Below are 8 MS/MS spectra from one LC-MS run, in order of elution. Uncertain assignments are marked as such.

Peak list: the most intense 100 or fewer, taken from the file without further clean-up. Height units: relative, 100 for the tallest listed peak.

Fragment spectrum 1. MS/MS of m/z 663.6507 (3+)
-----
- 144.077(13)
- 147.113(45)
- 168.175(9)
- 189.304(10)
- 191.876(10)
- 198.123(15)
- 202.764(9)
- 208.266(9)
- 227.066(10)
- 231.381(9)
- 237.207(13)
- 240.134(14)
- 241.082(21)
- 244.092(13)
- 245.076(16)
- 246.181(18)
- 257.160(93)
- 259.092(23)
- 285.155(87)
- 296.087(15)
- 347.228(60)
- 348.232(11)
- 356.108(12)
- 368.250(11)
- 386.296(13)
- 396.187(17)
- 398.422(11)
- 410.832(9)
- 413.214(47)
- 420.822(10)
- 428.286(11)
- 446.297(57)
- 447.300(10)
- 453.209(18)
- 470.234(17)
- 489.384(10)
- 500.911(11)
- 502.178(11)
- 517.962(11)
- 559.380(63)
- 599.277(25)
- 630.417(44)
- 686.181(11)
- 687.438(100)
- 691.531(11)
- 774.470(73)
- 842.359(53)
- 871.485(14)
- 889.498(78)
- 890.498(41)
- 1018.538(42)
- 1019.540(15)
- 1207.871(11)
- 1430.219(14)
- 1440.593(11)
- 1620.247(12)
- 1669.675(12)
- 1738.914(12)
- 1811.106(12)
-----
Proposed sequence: [Carbamidomethyl]-NLQGENEEEDSGAIVTVK
Assignment confidence: 70%
Annotated peaks:
a1 144.077
y1 147.113
ED-18 internal 227.066
EE-18 internal 241.082
EN internal 244.092
ED internal 245.076
y2 246.181
a2 257.160
EE internal 259.092
b2 285.155
y3 347.228
y3 iso1 348.232
b3-17 396.187
b3 413.214
y4-18 428.286
y4 446.297
y4 iso1 447.300
b4-17 453.209
b4 470.234
ENEE internal 502.178
y5 559.380
b5 599.277
y6 630.417
y7 687.438
y8 774.470
b7 842.359
y9-18 871.485
y9 889.498
y9 iso1 890.498
y10 1018.538
y10 iso1 1019.540

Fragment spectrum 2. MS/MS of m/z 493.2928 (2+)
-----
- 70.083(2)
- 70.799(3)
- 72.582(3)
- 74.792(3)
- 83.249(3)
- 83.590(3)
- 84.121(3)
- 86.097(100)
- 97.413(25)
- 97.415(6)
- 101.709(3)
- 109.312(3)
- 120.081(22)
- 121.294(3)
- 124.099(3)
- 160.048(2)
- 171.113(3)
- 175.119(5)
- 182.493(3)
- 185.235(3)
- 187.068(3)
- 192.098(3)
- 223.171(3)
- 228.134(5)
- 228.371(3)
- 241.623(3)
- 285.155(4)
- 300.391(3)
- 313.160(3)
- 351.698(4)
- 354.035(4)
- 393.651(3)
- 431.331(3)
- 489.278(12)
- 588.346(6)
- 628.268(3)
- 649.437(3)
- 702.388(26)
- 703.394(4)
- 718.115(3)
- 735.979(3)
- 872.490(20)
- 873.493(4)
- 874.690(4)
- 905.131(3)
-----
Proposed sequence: IGINVNSIR
Assignment confidence: 99%
Cleavages seen: 6 of 8
Termini: one end was not made by the enzyme
Residues the ladder does not order: N6-I8
Annotated peaks:
L/I immonium 86.097
b2 171.113
y1 175.119
IN internal 228.134
GIN internal 285.155
y6^2 351.698
y4 489.278
y5 588.346
y6 702.388
y6 iso1 703.394
y8 872.490
y8 iso1 873.493

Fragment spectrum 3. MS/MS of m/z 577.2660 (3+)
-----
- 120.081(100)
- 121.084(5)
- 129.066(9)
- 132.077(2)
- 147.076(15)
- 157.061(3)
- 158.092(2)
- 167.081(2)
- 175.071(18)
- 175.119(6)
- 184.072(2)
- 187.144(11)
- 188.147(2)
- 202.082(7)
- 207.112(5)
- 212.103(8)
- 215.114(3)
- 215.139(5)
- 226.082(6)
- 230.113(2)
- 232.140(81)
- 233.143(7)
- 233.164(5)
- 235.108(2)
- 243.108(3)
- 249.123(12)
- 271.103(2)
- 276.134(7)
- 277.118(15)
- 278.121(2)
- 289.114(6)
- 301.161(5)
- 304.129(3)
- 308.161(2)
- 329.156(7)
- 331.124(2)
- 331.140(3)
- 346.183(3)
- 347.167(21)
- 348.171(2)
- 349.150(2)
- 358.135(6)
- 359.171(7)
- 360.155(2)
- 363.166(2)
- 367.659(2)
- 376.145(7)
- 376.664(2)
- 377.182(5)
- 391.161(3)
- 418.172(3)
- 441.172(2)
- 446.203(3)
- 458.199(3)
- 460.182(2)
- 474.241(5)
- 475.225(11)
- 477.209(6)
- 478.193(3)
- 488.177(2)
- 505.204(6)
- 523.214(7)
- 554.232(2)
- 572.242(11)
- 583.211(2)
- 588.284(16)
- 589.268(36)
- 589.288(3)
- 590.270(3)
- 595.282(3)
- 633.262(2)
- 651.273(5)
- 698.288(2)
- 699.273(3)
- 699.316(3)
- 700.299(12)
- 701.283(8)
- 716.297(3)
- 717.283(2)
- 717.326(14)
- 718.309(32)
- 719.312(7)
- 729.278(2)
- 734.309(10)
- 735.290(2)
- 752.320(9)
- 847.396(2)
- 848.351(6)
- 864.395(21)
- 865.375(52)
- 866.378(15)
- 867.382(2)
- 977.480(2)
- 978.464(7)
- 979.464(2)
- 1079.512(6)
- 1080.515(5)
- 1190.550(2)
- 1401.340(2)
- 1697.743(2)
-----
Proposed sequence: SSNSFQTLFENQN[Deamidated]GR
Assignment confidence: 99%
Cleavages seen: 13 of 14
Residues the ladder does not order: none
Annotated peaks:
F immonium 120.081
F immonium iso1 121.084
a2 147.076
b2-18 157.061
y1-17 158.092
b2 175.071
y1 175.119
SN-18 internal 184.072
TL-28 internal 187.144
TL-28 internal iso1 188.147
SN internal 202.082
SF-28 internal 207.112
QT-18 internal 212.103
y2-17 215.114
TL internal 215.139
QT internal 230.113
y2 232.140
y2 iso1 233.143
SF internal 235.108
NQ internal 243.108
FE-28 internal 249.123
b3-18 271.103
FQ internal 276.134
FE internal 277.118
FE internal iso1 278.121
b3 289.114
y3-18 329.156
NSF-18 internal 331.140
y3 347.167
y3 iso1 348.171
NSF internal 349.150
b4-18 358.135
FQT-18 internal 359.171
SFQ internal 363.166
b4 376.145
FQT internal 377.182
FEN internal 391.161
y4-17 458.199
y4 475.225
NSFQ internal 477.209
b5-18 505.204
b5 523.214
y5-17 572.242
y5 589.268
y5 iso1 590.270
y10-18^2 595.282
b6-18 633.262
b6 651.273
y6-18 700.299
y6-17 701.283
y6 718.309
y6 iso1 719.312
b7-18 734.309
b7-17 735.290
b7 752.320
b8-18 847.396
y7-17 848.351
y7 865.375
y7 iso1 866.378
y7 iso2 867.382
y8 978.464
y8 iso1 979.464
y9 1079.512
y9 iso1 1080.515
y10-17 1190.550

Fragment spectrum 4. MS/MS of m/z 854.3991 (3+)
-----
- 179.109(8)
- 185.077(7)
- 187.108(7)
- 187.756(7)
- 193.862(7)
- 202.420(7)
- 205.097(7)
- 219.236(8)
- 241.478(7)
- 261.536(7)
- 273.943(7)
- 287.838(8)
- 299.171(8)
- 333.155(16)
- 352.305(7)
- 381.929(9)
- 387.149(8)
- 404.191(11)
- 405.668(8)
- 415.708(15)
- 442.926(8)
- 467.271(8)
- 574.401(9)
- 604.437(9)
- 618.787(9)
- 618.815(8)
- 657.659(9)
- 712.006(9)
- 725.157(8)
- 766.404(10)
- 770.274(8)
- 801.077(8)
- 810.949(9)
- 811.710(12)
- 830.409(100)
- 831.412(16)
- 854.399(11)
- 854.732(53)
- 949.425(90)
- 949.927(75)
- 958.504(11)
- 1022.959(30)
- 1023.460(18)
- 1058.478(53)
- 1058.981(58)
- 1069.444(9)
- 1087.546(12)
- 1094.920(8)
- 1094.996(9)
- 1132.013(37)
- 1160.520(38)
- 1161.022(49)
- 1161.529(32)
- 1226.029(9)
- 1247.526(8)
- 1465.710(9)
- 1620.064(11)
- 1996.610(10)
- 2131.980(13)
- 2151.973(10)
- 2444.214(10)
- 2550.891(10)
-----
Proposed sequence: GAIGFAFPGC[Carbamidomethyl]PETFEKPQQQSSR + a sodium ion in place of a proton (+21.982 Da) (site open)
Assignment confidence: 40%
Annotated peaks:
GF internal 205.097
b4 299.171
y7^2 415.708
y21^3 811.710
y7 830.409
y7 iso1 831.412
p^3 854.399
y16^2 949.425
y16^2 iso1 949.927
y8 958.504
y17^2 1022.959
y17^2 iso1 1023.460
y18^2 1058.478
y18^2 iso1 1058.981
y9 1087.546
y19^2 1132.013
y20^2 1160.520
y20^2 iso1 1161.022
y20^2 iso2 1161.529

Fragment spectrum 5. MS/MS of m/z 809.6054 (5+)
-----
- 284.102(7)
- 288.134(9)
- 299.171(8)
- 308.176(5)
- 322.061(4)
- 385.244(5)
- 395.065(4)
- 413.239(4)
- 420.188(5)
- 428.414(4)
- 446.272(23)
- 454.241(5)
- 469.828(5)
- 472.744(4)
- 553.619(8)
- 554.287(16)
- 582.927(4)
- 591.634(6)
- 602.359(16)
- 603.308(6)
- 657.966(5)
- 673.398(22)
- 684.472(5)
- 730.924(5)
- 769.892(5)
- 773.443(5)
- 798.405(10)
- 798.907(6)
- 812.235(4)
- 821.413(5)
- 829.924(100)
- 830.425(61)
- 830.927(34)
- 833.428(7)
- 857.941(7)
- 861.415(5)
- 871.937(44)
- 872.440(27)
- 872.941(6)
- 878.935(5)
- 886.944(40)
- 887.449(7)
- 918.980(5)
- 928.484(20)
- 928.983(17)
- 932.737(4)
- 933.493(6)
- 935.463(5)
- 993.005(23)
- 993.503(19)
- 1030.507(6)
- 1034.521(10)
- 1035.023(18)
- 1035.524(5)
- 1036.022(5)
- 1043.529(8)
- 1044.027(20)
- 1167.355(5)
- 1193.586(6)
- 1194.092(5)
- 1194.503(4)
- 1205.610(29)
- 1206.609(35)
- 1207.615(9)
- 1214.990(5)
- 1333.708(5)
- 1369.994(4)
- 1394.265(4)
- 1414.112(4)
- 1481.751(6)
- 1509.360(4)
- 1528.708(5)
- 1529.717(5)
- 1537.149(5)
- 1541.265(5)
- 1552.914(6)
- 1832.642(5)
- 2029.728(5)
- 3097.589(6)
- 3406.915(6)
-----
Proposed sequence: LNALKPDN[Deamidated]RIESEGGFIETWNPNNKPFQC[Carbamidomethyl]AGVALSR
Assignment confidence: 50%
Competing matches: LN[Deamidated]ALKPDNRIESEGGFIETWNPNNKPFQC[Carbamidomethyl]AGVALSR, 30%
Too few site-determining ions to place the modification firmly.
Annotated peaks (best match):
TW internal 288.134
b3 299.171
y4 446.272
PNNK internal 454.241
y15^3 553.619
y16^3 591.634
y6 602.359
y11^2 603.308
y7 673.398
b14^2 769.892
b15^2 798.405
b15^2 iso1 798.907
y15-17^2 821.413
y15^2 829.924
y15^2 iso1 830.425
y15^2 iso2 830.927
y8 833.428
b16^2 871.937
b16^2 iso1 872.440
b16^2 iso2 872.941
y16^2 886.944
y16^2 iso1 887.449
b17^2 928.484
b17^2 iso1 928.983
b18^2 993.005
b18^2 iso1 993.503
y18^2 1030.507
b19-18^2 1034.521
b19-18^2 iso1 1035.023
b19-18^2 iso2 1035.524
b19-18^2 iso3 1036.022
b19^2 1043.529
b21^2 1193.586
b21^2 iso1 1194.092
y11 1205.610
y11 iso1 1206.609
y11 iso2 1207.615
y12 1333.708
b13 1481.751

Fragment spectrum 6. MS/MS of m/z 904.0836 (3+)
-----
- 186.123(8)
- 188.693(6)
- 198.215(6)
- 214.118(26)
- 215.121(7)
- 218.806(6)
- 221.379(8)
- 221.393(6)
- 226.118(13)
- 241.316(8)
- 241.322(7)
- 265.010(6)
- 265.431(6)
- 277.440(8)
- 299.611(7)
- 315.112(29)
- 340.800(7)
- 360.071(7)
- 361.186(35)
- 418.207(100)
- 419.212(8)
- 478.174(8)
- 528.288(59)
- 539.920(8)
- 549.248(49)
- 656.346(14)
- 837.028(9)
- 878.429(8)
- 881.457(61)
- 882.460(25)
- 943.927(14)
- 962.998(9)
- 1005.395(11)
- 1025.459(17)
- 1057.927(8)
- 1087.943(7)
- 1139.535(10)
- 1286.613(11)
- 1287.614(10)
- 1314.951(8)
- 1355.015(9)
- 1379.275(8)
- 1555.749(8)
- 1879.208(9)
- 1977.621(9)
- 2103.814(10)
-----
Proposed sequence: [Carbamyl]-GIFGMIYPGC[Carbamidomethyl]PSTFEEPQQPQQR
Assignment confidence: 40%
Annotated peaks:
a2 186.123
b2 214.118
b2 iso1 215.121
PQ internal 226.118
PGC[Carbamidomethyl] internal 315.112
b3 361.186
b4 418.207
b4 iso1 419.212
YPGC[Carbamidomethyl] internal 478.174
y4 528.288
b5 549.248
y5 656.346
y7 881.457
y7 iso1 882.460
y9 1139.535
y10 1286.613
y10 iso1 1287.614

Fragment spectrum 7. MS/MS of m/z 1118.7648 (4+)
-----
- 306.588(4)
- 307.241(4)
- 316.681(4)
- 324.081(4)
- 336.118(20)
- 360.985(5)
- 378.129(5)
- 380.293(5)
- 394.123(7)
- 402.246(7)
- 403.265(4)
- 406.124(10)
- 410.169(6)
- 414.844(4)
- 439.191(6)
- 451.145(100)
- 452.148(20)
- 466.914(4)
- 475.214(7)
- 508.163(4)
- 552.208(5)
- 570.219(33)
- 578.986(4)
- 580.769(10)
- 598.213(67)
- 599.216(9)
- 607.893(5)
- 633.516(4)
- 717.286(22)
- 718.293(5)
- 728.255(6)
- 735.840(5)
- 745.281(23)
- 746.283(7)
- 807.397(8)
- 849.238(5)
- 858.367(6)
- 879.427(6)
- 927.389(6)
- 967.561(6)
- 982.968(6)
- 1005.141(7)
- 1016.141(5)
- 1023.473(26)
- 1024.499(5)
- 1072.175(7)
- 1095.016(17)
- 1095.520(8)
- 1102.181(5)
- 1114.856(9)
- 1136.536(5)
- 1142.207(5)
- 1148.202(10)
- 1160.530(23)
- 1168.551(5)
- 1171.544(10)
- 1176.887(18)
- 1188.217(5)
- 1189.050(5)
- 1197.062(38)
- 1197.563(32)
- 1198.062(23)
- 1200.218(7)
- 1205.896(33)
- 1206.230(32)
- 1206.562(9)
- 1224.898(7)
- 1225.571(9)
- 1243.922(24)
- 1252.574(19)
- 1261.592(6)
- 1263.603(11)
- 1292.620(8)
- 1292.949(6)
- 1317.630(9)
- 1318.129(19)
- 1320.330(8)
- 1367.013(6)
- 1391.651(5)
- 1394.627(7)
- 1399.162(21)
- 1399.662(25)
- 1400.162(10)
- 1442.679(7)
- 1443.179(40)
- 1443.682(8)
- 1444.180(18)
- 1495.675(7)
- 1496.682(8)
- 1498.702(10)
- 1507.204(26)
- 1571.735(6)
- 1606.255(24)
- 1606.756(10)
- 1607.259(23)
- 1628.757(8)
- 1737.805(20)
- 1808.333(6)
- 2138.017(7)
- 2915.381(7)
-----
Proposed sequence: [Carbamidomethyl]-YDDFFLSSTQAQQSYLQGFSHNILETSFHSEFEEINR
Assignment confidence: 75%
Annotated peaks:
b2 336.118
DDF internal 378.129
y3 402.246
DFF internal 410.169
b3 451.145
b3 iso1 452.148
a4 570.219
y9^2 580.769
b4 598.213
b4 iso1 599.216
a5 717.286
a5 iso1 718.293
b5 745.281
b5 iso1 746.283
y6 807.397
b6 858.367
b7-18 927.389
y16^2 982.968
y8 1023.473
y18^2 1095.016
y18^2 iso1 1095.520
y9 1160.530
y19^2 1168.551
y20^2 1197.062
y20^2 iso1 1197.563
y20^2 iso2 1198.062
y21-17^2 1252.574
y22^2 1317.630
y22^2 iso1 1318.129
y11 1394.627
y23^2 1399.162
y23^2 iso1 1399.662
y23^2 iso2 1400.162
y24^2 1442.679
y12 1495.675
y12 iso1 1496.682
y27^2 1606.255
y27^2 iso1 1606.756
y27^2 iso2 1607.259
y14 1737.805

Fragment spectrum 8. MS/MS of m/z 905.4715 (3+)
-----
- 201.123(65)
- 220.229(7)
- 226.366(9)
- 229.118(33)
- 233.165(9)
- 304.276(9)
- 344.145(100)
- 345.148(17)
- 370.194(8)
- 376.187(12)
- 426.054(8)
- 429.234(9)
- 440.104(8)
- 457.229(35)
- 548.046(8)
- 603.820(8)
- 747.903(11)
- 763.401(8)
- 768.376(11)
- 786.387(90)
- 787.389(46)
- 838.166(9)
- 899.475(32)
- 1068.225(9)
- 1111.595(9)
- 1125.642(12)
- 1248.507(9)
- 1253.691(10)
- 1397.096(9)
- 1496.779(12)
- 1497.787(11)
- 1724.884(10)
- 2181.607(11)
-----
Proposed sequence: DLDIFLSSVDINEGALLLPH[Carbamidomethyl]FNSK
Assignment confidence: 35%
Annotated peaks:
a2 201.123
b2 229.118
b3 344.145
b3 iso1 345.148
DIF internal 376.187
a4 429.234
b4 457.229
y6-18 768.376
y6 786.387
y6 iso1 787.389
y7 899.475
y9 1125.642
y11 1253.691
y13 1496.779
y13 iso1 1497.787
y15 1724.884

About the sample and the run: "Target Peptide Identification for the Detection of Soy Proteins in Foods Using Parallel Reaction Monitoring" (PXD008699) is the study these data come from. Organism(s): Glycine max. Soy ingredients extracted in 50 mM Tris-HCl pH 8.6 with 6 M urea, 20 mM DTT, 1% PVPP; in-solution trypsin digestion, C18 spin column cleanup; LC-MS/MS top 10 data-dependent acquisition on Q Exactive Plus Orbitrap. The sample: material: seed (soy ingredient); extract: Tris-HCl urea DTT PVPP buffer, tryptic digest. Digestion was done with trypsin. Fragmentation was carried out by HCD.